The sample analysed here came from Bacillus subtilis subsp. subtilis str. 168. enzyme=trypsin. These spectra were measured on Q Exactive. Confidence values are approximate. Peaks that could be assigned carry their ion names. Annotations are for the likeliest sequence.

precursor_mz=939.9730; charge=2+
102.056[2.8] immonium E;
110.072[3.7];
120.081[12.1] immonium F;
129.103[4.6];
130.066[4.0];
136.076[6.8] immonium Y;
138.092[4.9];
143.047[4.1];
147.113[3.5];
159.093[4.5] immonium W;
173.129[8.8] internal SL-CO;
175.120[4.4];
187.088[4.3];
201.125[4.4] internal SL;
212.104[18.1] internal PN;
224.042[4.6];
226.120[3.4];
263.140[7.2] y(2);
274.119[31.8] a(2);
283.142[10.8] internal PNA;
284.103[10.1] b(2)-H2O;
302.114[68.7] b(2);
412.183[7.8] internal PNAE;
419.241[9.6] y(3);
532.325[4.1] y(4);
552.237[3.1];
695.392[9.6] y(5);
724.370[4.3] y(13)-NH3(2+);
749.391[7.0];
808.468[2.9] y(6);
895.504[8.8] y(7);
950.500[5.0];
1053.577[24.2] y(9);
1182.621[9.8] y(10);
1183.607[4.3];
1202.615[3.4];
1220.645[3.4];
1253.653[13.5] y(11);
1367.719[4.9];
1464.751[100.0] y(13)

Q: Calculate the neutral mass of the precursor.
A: Applying (m/z − 1.00728) × 2 yields 1877.931 Da.

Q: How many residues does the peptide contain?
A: Number of residues: 16.

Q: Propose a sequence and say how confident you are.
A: DWIPNAEGTSLYIRPF (confidence 99%)

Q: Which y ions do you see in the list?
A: y2, y3, y4, y5, y6, y7, y9, y10, y11 and y13.